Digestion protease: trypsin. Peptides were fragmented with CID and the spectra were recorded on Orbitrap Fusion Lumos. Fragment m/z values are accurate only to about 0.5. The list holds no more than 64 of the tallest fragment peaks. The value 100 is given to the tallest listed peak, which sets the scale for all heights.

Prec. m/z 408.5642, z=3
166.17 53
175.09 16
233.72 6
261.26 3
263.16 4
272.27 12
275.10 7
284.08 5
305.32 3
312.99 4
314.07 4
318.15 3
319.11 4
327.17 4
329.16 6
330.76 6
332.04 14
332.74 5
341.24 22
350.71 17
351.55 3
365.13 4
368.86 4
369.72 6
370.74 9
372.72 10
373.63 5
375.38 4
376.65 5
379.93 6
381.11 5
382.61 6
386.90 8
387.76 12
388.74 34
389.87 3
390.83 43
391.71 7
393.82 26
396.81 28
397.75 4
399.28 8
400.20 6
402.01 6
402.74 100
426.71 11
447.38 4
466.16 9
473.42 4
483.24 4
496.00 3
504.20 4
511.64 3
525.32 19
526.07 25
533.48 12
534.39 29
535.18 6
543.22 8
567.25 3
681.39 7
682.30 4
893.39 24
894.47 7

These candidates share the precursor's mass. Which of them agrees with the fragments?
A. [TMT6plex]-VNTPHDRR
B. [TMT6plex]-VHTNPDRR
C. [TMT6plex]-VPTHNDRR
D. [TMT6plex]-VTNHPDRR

The peptide is [TMT6plex]-VHTNPDRR (B). b and y ion matches: 9 for A, 17 for B, 11 for C and 13 for D.

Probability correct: 0.99
Assignments: [(402.74, "precursor-H2O^3"), (166.17, "y2^2"), (893.39, "b6"), (341.24, "b4^2"), (525.32, "b7^2"), (350.71, "b7^3"), (175.09, "y1"), (332.04, "b4-H2O^2"), (272.27, "y4^2"), (370.74, "y6-H2O^2"), (466.16, "b2"), (543.22, "y4"), (894.47, "b6 13C"), (681.39, "b4"), (447.38, "b6^2"), (682.30, "b4 13C"), (567.25, "b3")]